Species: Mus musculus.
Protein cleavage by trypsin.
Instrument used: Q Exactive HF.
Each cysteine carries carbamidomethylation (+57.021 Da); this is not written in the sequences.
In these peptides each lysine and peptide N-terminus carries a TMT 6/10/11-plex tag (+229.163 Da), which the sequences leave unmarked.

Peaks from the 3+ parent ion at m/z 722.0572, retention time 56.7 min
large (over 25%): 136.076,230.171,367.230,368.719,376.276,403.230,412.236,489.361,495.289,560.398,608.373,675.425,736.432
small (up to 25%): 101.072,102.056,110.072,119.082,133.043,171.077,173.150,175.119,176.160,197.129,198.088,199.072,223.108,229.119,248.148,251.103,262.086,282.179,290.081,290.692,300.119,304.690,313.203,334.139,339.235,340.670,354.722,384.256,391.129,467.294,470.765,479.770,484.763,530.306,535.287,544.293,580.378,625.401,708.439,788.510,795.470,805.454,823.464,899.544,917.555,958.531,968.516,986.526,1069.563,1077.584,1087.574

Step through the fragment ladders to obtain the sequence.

The precursor's neutral mass is 2163.150 Da, given m/z 722.0572 and charge 3+.

Reading from the C-terminal end, the y series starts at water plus a proton (19.018):
y1 376.276: +357.258 = K(+229.16)
y2 489.361: +113.085 = L/I
y3 560.398: +71.037 = A
y4 675.425: +115.027 = D
y5 788.510: +113.085 = L/I
y6 917.555: +129.045 = E
y7 1077.584: +160.029 = C(+57.02)
Spacing between the final y ion and MH+: 1086.57 = an unassigned stretch

b ladder as read from the N-terminus, with a proton (1.007) as the base:
b1 367.230: +366.223 = H with the terminal +229.16
b2 495.289: +128.059 = Q
b3 608.373: +113.084 = L/I
b4 736.432: +128.059 = Q
b5 823.464: +87.032 = S
b6 986.526: +163.062 = Y
b7 1087.574: +101.048 = T

We match the spectrum to HQIQSYTCEIDALK, calculated mass 2163.140 Da. Caveat: nothing in these steps tells L from I.

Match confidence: firm
Identified fragments: 101.072 (Q immonium), 102.056 (E immonium), 110.072 (H immonium), 133.043 (C(cam) immonium), 136.076 (Y immonium), 223.108 (internal SY-CO), 229.119 (internal ID), 230.171 (cleaved tag), 248.148 (b2 2+), 251.103 (internal SY), 262.086 (internal TC), 290.081 (internal CE), 304.690 (b3 2+), 339.235 (a1), 367.230 (b1), 368.719 (b4 2+), 376.276 (y1), 391.129 (internal TCE), 403.230 (b5-H2O 2+), 412.236 (b5 2+), 467.294 (a2), 484.763 (b6-H2O 2+), 489.361 (y2), 495.289 (b2), 535.287 (b7-H2O 2+), 544.293 (b7 2+), 560.398 (y3), 580.378 (a3), 608.373 (b3), 675.425 (y4), 708.439 (a4), 736.432 (b4), 788.510 (y5), 795.470 (a5), 805.454 (b5-H2O), 823.464 (b5), 899.544 (y6-H2O), 917.555 (y6), 958.531 (a6), 968.516 (b6-H2O), 986.526 (b6), 1069.563 (b7-H2O), 1077.584 (y7), 1087.574 (b7)